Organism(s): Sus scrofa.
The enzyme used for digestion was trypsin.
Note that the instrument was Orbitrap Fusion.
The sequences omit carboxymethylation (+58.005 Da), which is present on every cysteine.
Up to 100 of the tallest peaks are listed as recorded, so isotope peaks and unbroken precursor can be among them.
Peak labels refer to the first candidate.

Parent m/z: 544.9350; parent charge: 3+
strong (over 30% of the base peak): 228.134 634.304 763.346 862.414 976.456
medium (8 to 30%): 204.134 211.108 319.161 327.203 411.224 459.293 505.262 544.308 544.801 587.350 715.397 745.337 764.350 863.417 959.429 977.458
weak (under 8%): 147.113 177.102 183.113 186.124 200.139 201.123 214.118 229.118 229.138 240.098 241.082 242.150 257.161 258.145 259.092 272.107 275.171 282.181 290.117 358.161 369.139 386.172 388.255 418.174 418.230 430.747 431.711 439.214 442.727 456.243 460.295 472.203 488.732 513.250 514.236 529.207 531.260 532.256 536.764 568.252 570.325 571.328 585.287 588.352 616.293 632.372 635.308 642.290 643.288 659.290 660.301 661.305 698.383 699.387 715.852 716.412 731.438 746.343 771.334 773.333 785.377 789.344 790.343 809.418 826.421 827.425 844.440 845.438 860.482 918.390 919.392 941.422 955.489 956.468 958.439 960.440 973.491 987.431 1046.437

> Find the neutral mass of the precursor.
From (m/z − 1.00728) × 3 we get 1631.783 Da.

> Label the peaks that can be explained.
  459.293 y4
  587.350 y5
  698.383 y6-NH3
  660.301 b5
  789.344 b6
  388.255 y3
  570.325 y5-NH3
  531.260 b4
  147.113 y1
  275.171 y2
  418.174 b3
  973.491 y8
  258.145 y2-NH3
  460.295 y4 13C
  588.352 y5 13C
  272.107 b2-H2O
  642.290 b5-H2O
  290.117 b2
  918.390 b7
  699.387 y6-NH3 13C
  827.425 y7-NH3
  643.288 b5-H2O 13C
  514.236 b4-NH3
  257.161 y2-H2O
  571.328 y5-NH3 13C
  513.250 b4-H2O
  771.334 b6-H2O
  661.305 b5 13C
  790.343 b6 13C
  956.468 y8-NH3
  1046.437 b8
  919.392 b7 13C
  386.172 b6-H2O²⁺
  955.489 y8-H2O

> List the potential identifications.
CKQLEEEQQALQK
Assignment confidence: 99%
Could also be: none
Another precursor seems to contribute: INVEESVDGK, charge 2, m/z 545.27; its peaks: y2 204.134, b2 228.134, y3 319.161, b3 327.203, y4 418.230, b4 456.243, y5 505.262, b5 585.287, y6 634.304, y7 763.346, y8 862.414, y9 976.456